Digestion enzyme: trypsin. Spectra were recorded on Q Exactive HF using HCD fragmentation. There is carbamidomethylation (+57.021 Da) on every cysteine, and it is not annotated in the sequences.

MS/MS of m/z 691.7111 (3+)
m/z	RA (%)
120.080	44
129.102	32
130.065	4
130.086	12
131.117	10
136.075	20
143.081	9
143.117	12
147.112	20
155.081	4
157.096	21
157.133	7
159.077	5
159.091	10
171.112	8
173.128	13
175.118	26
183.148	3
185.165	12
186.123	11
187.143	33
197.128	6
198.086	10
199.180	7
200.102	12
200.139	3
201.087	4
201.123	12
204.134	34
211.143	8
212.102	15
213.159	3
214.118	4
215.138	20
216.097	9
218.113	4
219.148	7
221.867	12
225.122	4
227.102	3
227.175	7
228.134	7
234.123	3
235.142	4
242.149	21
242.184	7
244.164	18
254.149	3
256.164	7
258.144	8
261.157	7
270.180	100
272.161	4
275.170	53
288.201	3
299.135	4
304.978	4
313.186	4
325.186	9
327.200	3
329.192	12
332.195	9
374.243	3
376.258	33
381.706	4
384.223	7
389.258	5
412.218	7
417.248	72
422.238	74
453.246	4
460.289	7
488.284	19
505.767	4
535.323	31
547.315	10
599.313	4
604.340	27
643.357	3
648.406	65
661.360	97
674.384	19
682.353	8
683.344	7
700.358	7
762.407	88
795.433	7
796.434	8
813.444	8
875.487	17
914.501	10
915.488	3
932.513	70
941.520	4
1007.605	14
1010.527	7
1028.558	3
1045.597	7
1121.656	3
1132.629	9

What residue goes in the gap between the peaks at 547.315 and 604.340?
Taking the difference yields 57.025, in agreement with glycine (G), residue mass 57.021.

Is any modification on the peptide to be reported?
No.

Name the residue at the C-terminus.
Arginine (R).

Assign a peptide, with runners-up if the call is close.
AALQNTTLQSLGLTGGSATIR (prob. 99%)

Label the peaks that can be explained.
661.360 → y7
762.407 → y8
932.513 → y10
604.340 → y6
175.118 → y1
875.487 → y9
186.123 → y3-H2O++
914.501 → y10-H2O
198.086 → TGG-H2O internal
547.315 → y5
216.097 → TGG internal
143.081 → b2
1132.629 → y12
813.444 → b8
258.144 → SLG internal
682.353 → b7-H2O
795.433 → b8-H2O
460.289 → y4
256.164 → b3
1010.527 → b10-H2O
700.358 → b7
1045.597 → y11
384.223 → b4
272.161 → GLT internal
599.313 → b6
381.706 → y8++
313.186 → ALQ internal
254.149 → GLT-H2O internal
915.488 → y10-NH3
288.201 → y2

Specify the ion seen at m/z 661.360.
The ion observed at m/z 661.360 is y7. It represents the last 7 residues (GGSATIR), charge 1+.

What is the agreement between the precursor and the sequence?
Theory gives m/z 691.7148; the error is then -5.4 ppm.

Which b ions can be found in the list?
b2, b3, b4, b6, b7 and b8.

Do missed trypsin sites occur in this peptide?
None were missed.